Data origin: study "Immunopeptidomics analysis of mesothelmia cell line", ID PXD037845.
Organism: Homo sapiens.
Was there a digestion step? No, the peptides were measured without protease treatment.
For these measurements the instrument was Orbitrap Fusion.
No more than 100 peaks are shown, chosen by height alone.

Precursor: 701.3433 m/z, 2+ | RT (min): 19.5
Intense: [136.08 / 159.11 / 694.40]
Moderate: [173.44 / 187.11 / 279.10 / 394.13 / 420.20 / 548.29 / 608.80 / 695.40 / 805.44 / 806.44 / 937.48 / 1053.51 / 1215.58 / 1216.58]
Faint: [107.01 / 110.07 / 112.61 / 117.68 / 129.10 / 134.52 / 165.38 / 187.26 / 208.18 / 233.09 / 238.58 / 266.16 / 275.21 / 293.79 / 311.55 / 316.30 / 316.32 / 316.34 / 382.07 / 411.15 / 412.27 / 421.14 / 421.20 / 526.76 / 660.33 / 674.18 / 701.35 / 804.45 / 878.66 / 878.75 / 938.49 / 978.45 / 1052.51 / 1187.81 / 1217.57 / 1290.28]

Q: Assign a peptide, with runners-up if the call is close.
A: SVYDDQPNAHKK - firm, 99%

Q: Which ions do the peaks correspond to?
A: 275.21 [y2] | 412.27 [y3] | 694.40 [y6] | 937.48 [y8] | 1052.51 [y9] | 526.76 [y9(2+)] | 1215.58 [y10] | 187.11 [b2] | 129.10 [y1-H2O] | 805.44 [y7-NH3] | 159.11 [a2] | 266.16 [HK internal] | 279.10 [YD internal] | 394.13 [YDD internal] | 420.20 [PNAH internal] | 548.29 [PNAHK internal] | 110.07 [immonium H] | 136.08 [immonium Y] | 421.20 [PNAH internal 13C] | 695.40 [y6 13C] | 806.44 [y7-NH3 13C] | 938.49 [y8 13C] | 1216.58 [y10 13C]